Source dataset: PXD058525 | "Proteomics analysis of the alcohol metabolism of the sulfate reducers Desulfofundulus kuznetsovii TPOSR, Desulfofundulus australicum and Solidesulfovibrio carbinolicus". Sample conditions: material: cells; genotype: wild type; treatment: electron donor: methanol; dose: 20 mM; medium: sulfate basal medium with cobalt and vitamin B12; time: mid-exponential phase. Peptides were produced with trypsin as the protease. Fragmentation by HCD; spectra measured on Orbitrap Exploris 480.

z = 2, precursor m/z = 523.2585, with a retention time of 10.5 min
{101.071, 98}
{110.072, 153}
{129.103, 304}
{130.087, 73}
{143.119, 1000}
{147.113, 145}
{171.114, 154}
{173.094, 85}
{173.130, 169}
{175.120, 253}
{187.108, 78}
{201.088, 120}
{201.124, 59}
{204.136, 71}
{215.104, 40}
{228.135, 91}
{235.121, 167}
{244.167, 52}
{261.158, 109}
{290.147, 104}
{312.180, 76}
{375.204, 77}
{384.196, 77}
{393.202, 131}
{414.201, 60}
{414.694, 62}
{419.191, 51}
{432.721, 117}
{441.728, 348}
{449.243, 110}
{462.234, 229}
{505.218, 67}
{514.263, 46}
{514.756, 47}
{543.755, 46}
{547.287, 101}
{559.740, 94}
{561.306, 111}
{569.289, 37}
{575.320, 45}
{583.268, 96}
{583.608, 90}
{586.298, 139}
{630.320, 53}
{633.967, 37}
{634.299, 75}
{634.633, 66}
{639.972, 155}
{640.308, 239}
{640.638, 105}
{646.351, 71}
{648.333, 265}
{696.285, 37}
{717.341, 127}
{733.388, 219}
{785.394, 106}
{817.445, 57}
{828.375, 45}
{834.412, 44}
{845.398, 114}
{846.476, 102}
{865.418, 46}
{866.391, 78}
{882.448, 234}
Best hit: SLQMHHHR (0.90)
PTMs: none
Calculated mass: 1044.5036 Da
Intensity explained: 18%
Cleavage: one end was not made by the enzyme
Fragment ions: 175.120 y1 | 312.180 y2 | 449.243 y3 | 586.298 y4 | 717.341 y5 | 845.398 y6 | 201.124 b2 | 828.375 y6-NH3 | 414.694 y6-NH3++ | 173.130 a2 | 101.071 imm Q | 110.072 imm H